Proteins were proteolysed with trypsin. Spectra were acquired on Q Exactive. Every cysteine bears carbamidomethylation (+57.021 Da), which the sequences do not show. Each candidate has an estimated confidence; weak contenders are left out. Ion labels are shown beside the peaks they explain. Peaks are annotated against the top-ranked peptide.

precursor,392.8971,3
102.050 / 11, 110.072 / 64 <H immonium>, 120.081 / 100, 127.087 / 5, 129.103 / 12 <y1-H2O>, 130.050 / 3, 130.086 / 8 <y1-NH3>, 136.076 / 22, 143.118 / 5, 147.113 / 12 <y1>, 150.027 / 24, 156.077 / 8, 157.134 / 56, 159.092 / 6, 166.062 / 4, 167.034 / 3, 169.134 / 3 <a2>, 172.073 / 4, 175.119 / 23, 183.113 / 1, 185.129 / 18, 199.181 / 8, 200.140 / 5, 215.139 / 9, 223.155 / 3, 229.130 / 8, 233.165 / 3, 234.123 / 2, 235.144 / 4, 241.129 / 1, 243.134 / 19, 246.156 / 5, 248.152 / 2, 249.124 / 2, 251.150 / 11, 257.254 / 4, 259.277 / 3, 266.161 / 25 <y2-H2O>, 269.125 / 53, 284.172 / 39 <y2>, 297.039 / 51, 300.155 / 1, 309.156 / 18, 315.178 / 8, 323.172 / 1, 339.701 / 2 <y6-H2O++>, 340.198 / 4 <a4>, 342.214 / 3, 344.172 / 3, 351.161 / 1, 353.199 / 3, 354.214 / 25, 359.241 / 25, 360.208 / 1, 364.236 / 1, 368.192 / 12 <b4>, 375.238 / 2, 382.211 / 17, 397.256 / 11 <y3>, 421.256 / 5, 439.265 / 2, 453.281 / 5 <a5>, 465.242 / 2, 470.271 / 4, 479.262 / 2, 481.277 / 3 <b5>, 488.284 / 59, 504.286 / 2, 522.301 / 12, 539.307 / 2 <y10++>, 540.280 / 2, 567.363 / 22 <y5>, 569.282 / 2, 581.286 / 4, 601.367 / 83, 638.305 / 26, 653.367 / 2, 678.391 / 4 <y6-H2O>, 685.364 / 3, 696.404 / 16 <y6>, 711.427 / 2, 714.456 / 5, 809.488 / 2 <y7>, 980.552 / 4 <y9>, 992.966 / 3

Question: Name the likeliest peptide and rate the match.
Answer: {"VPGNIEGLIHK": 0.99}

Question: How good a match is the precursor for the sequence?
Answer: The error is +2.7 ppm relative to the theoretical m/z of 392.8960.